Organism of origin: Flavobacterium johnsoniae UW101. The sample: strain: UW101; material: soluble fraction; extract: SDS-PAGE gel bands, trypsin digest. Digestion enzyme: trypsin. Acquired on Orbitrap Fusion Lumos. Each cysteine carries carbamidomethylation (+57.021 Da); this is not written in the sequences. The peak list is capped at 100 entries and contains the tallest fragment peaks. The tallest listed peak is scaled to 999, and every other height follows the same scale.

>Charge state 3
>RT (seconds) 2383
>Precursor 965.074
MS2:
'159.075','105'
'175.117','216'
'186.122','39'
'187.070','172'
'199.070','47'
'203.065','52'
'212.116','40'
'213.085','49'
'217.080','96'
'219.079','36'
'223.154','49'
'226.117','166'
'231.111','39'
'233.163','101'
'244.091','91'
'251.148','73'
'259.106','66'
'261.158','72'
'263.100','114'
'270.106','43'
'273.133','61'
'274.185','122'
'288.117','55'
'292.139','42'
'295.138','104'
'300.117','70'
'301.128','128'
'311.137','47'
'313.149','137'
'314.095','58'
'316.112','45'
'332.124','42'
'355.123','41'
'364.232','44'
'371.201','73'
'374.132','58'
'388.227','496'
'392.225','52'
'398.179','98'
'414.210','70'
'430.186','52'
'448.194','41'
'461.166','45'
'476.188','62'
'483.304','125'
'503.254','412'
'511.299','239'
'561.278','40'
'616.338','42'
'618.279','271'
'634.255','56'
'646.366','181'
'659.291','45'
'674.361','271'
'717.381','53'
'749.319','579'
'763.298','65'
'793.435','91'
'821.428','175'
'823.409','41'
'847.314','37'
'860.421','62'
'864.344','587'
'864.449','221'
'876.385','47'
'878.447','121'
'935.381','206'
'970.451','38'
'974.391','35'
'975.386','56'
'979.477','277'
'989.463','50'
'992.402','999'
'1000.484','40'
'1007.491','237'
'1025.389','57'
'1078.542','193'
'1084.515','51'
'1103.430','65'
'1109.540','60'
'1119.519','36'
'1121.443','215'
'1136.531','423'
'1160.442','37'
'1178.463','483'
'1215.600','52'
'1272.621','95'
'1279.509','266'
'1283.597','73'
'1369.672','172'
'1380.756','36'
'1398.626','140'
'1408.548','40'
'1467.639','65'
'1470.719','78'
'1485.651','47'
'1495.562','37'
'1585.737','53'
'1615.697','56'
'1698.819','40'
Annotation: 175.117 (y1 +R), 274.185 (y2 +V), 388.227 (y3 +N), 503.254 (y4 +D), 618.279 (y5 +D), 749.319 (y6 +M), 864.344 (y7 +D), 935.381 (y8 +A), 992.402 (y9 +G), 1121.443 (y10 +E), 1178.463 (y11 +G), 1279.509 (y12 +T), 1408.548 (y13 +E), 261.158 (b2 +FL), 511.299 (b4 +LH), 674.361 (b5 +Y), 821.428 (b6 +F), 878.447 (b7 +G), 1007.491 (b8 +E), 1136.531 (b9 +E), 1283.597 (b10 +F), 1398.626 (b11 +D), 1485.651 (b12 +S), 371.201 (y3-NH3), 301.128 (y5-NH3++), 847.314 (y7-NH3), 974.391 (y9-H2O), 1103.430 (y10-H2O), 1467.639 (b12-H2O), 233.163 (a2), 483.304 (a4), 646.366 (a5), 793.435 (a6), 159.075 (int(TG)), 187.070 (int(GE)), 199.070 (int(SE-H2O)), 203.065 (int(DS)), 217.080 (int(SE)), 223.154 (int(LH-CO)), 244.091 (int(GEG)), 251.148 (int(LH)), 263.100 (int(FD)), 270.106 (int(ETG-H2O)), 288.117 (int(ETG)), 311.137 (int(YF)), 316.112 (int(GEE)), 364.232 (int(LLH)), 414.210 (int(LHY)), 448.194 (int(HYF)), 561.278 (int(LHYF))
Putative peptide: FLLHYFGEEFDSETGEGADMDDNVR (0.99)
PTMs: none; Chemical formula: C126H177N31O46S; Calculated mass: 2892.2185 Da; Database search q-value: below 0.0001; Observed mass: 2892.200 Da; Order taken from the database: F1-L2, L3-H4